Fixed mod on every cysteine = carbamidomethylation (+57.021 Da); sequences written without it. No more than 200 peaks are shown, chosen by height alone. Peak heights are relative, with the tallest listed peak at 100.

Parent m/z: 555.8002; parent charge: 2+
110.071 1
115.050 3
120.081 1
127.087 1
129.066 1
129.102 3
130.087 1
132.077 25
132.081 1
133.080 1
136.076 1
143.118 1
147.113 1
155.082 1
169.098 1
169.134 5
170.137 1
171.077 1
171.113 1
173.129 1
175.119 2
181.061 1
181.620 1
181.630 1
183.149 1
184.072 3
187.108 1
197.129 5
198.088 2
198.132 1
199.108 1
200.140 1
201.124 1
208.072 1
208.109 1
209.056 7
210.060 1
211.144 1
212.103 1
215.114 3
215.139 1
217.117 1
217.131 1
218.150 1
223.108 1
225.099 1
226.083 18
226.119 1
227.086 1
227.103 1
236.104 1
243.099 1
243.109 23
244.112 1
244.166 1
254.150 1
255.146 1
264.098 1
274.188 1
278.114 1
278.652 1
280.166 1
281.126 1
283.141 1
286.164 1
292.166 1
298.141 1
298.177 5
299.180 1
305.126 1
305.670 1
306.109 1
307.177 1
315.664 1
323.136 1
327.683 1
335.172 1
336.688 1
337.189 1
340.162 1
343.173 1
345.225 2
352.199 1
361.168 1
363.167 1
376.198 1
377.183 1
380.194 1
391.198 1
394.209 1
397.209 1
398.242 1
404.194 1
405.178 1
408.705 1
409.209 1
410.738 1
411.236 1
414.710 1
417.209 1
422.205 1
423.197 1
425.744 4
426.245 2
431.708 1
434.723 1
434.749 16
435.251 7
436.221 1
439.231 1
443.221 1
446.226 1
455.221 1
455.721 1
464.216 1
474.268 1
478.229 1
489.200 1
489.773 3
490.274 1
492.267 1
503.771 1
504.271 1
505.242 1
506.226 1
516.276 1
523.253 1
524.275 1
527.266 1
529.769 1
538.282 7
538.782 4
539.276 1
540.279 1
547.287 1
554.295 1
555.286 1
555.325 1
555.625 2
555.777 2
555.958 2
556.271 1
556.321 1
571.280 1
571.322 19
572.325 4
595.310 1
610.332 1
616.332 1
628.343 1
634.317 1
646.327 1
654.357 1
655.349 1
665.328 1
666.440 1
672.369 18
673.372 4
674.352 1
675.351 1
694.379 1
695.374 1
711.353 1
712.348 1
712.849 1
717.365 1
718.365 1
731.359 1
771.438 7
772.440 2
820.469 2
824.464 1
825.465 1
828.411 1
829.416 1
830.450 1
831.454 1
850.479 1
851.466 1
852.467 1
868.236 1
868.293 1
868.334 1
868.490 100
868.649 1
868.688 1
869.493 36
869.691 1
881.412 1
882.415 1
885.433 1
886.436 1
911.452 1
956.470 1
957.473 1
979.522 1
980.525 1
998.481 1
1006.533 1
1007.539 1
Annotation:
  175.119 y1
  274.188 y2
  345.225 y3
  474.268 y4
  571.322 y5
  286.164 y5++
  672.369 y6
  336.688 y6++
  771.438 y7
  868.490 y8
  434.749 y8++
  243.109 b2
  340.162 b3
  439.231 b4
  654.357 y6-H2O
  655.349 y6-NH3
  327.683 y6-H2O++
  850.479 y8-H2O
  851.466 y8-NH3
  425.744 y8-H2O++
  979.522 y9-NH3
  489.773 y9-H2O++
  225.099 b2-H2O
  226.083 b2-NH3
  323.136 b3-NH3
  422.205 b4-NH3
  523.253 b5-NH3
  215.114 a2
  411.236 a4
  547.287 precursor-NH3++
  143.118 int(AV-CO)
  169.134 int(PV-CO)
  171.113 int(AV)
  173.129 int(VT-CO)
  197.129 int(PV)
  199.108 int(TP)
  201.124 int(VT)
  226.119 int(QP)
  227.103 int(PE)
  280.166 int(PVT-H2O)
  298.141 int(PEA)
  298.177 int(PVT)
  397.209 int(PEAV)
  524.275 int(PVTPE)
  595.310 int(PVTPEA)
  170.137 int(PV-CO) isotope
  198.132 int(PV) isotope
  227.086 b2-NH3 isotope
  244.112 b2 isotope
  299.180 int(PVT) isotope
  337.189 y6++ isotope
  426.245 y8-H2O++ isotope
  435.251 y8++ isotope
  490.274 y9-H2O++ isotope
  572.325 y5 isotope
  673.372 y6 isotope
  772.440 y7 isotope
  852.467 y8-NH3 isotope
  869.493 y8 isotope
  980.525 y9-NH3 isotope
Matches:
#1 NQPVTPEAVR, 99%
Chemical formula: C47H79N15O16; Calculated monoisotopic mass: 1109.5829 Da; Precursor error: +2.6 ppm; Matched intensity: 72%; Cleavages seen: 8 of 9; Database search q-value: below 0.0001; Neutral mass: 1109.586 Da

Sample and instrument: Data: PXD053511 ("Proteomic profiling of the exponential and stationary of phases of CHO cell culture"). Species sampled: Cricetulus griseus. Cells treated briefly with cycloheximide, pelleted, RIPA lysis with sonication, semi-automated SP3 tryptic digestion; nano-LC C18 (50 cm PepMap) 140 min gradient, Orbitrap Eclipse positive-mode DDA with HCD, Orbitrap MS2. Experimental condition: strain: CHO-K1GS (non-antibody producing); material: cell pellet; medium: CD FortiCHO with 4 mM L-glutamine; treatment: cycloheximide before harvest; dose: 100 µg/ml for 5 min; time: 96 h (exponential phase). Proteolysis was carried out with trypsin. How were the spectra acquired? On Orbitrap Eclipse, using HCD.